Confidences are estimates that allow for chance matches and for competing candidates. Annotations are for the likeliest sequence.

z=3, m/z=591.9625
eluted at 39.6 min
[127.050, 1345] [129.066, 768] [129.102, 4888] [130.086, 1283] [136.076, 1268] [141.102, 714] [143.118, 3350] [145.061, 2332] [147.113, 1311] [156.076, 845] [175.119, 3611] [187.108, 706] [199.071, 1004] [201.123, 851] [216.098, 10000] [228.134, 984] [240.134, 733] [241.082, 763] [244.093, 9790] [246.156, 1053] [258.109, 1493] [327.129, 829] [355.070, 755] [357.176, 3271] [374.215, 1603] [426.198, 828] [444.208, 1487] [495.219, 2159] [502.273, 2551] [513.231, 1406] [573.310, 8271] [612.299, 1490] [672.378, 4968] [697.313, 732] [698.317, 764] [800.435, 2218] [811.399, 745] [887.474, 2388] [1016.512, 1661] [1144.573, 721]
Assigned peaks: {"145.061": "a1", "175.119": "y1", "187.108": "internal SV", "201.123": "internal LS", "216.098": "a2", "228.134": "internal VQ", "244.093": "b2", "246.156": "y2", "258.109": "internal QE", "357.176": "b3", "374.215": "y3", "426.198": "b4-18", "444.208": "b4", "502.273": "y4", "513.231": "b5-18", "573.310": "y5", "612.299": "b6-18", "672.378": "y6", "800.435": "y7", "887.474": "y8", "1016.512": "y9", "1144.573": "y10"}
Top candidate: (+57.02)-DALSSVQESQVAQQAR
Probability: 70%
Observed mass: 1772.866 Da

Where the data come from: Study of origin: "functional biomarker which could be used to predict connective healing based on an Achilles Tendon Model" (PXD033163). The sample is from Homo sapiens. Sample conditions: material: Achilles tendon biopsy; clinical group: acute Achilles tendon rupture; method: C18 nanoLC, Q Exactive HF, data-dependent HCD. Proteins were proteolysed with trypsin. Spectra were acquired by HCD fragmentation.